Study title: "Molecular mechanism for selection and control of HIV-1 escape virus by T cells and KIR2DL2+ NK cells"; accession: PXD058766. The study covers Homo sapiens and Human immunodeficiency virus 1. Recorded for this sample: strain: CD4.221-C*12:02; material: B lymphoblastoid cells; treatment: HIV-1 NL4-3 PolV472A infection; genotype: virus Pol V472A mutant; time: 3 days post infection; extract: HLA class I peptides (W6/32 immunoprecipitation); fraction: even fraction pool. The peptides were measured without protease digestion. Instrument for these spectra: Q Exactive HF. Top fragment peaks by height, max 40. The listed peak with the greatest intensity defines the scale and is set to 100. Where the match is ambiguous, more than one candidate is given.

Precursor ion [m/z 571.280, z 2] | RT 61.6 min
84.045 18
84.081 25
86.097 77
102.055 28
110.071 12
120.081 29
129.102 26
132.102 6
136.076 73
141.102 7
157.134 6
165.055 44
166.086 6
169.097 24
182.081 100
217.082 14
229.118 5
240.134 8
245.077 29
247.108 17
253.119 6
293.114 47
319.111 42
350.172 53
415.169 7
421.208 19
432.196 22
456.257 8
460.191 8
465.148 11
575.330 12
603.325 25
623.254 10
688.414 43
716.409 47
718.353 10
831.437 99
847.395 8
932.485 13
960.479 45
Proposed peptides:
1) LARDFLDEY (0.99)
Modifications: none
Calculated monoisotopic mass: 1140.5451 Da
Intensity explained: 66%
Backbone bonds with an ion: 5 of 8
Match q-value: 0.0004
Observed mass: 1140.545 Da
Explained peaks:
84.045	E-H2O immonium
86.097	L/I immonium
102.055	E immonium
120.081	F immonium
136.076	Y immonium
157.134	a2
182.081	y1
217.082	int(DE-CO)
229.118	int(LD)
245.077	int(DE)
293.114	y2-H2O
456.257	b4
575.330	a5
603.325	b5
688.414	a6
716.409	b6
831.437	b7
932.485	a8
960.479	b8